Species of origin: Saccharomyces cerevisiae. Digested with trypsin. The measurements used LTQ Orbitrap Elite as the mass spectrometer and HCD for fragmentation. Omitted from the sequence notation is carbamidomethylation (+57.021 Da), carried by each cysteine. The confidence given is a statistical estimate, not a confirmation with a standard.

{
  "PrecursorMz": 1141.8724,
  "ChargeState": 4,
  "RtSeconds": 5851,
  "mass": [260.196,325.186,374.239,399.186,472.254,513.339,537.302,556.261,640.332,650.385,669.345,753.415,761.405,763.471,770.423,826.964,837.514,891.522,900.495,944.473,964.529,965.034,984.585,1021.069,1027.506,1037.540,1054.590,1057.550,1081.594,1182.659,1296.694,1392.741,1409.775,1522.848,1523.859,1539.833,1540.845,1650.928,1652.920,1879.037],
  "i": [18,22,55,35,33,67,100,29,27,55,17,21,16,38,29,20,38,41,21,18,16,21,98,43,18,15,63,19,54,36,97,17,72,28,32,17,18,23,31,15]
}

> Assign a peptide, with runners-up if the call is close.
KIASIPNLFPTDLEIFQLFTNPSVDIQIINQYQLLYNLK
Confidence: secure, 99%

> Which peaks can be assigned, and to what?
260.196 y2, 325.186 IPN internal, 374.239 y3, 399.186 PSVD internal, 472.254 PNLF internal, 513.339 b5, 537.302 y4, 556.261 PTDLE internal, 640.332 y10-NH3++, 650.385 y5, 669.345 PTDLEI internal, 753.415 y12-NH3++, 763.471 y6, 770.423 b14++, 826.964 b15++, 837.514 b8, 891.522 y7, 900.495 b16++, 964.529 b17++, 965.034 b17++ iso1, 984.585 b9, 1021.069 b18++, 1054.590 y8, 1081.594 y18++, 1182.659 y9, 1296.694 y10, 1392.741 y11-NH3, 1409.775 y11, 1522.848 y12, 1523.859 y12 iso1, 1539.833 b14, 1540.845 b14 iso1, 1650.928 y13, 1652.920 b15, 1879.037 y15